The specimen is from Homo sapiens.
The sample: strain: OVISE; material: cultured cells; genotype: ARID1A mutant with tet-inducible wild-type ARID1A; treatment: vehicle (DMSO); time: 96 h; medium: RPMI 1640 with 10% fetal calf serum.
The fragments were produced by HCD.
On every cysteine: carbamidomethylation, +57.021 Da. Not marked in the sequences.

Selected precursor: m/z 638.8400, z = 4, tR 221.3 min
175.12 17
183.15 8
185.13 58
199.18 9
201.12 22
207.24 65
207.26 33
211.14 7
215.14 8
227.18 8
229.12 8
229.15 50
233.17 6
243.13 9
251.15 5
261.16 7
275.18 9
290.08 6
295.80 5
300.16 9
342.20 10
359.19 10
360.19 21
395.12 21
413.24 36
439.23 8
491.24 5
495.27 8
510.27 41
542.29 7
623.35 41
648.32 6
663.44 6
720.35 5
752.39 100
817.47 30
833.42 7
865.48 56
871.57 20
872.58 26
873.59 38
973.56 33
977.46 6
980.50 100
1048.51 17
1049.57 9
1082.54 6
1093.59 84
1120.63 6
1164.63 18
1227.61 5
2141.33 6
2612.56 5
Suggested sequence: (carb)-QEYQDLLNVKLALDIEIATYR via the M+1 peak
ID confidence: 80%
Also possible: (carb)-QEYQDLLN(deam)VKLALDIEIATYR, probability 5%
Protein match: Glial fibrillary acidic protein (GFAP, P14136)
Organism: Homo sapiens
Observed mass: 2551.331 Da (M+1 peak)
Assigned peaks under the best match:
  175.12 y1
  185.13 int. LA
  199.18 int. LL-CO
  201.12 int. DL-CO
  215.14 int. IE-CO
  227.18 int. LL
  229.12 int. DL
  243.13 int. IE
  300.16 int. ALD
  342.20 int. DLL
  413.24 int. LALD
  439.23 y3
  510.27 y4
  623.35 y5
  752.39 y6
  865.48 y7
  980.50 y8
  1093.59 y9
  1164.63 y10